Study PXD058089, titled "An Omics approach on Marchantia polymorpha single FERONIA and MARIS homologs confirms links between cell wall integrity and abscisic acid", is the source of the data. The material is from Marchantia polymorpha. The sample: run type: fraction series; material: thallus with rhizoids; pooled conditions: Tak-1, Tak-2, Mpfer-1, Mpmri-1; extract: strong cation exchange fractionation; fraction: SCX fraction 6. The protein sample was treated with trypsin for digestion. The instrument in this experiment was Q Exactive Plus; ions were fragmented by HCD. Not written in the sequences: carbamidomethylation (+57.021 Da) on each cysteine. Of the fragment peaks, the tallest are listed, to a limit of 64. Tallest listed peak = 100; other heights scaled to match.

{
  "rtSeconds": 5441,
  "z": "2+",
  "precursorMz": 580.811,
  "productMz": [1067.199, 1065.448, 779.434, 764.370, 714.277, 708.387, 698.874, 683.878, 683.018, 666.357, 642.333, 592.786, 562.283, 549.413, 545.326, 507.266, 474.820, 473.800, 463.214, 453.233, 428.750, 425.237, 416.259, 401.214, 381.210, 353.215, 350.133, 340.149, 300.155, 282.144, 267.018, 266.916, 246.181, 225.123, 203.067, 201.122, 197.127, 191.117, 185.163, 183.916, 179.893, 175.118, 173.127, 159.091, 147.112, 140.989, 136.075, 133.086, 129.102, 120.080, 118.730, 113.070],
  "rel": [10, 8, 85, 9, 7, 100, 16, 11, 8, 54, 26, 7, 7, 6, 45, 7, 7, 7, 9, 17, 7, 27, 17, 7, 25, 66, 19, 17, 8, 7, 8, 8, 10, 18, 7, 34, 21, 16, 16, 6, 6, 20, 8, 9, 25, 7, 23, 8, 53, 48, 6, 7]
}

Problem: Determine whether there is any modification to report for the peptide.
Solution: Reportable modification: yes; cyclisation to pyroglutamate on the N-terminus.

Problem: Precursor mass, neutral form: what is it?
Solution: First m/z − 1.00728, then × 2: 1159.607 Da.

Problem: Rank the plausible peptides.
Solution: {"[Gln->pyro-Glu]-QLDIYGELVK": "99%"}

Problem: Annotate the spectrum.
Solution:
mz,ion
129.102,y1-H2O
136.075,imm(Y)
147.112,y1
197.127,a2
225.123,b2
246.181,y2
282.144,int(GEL-H2O)
300.155,int(GEL)
340.149,b3
350.133,int(YGE)
425.237,a4
453.233,b4
463.214,int(IYGE)
545.326,y5
708.387,y6

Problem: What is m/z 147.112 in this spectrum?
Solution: The peak at m/z 147.112 comes from y1, that is, the last residue (K), charge 1+.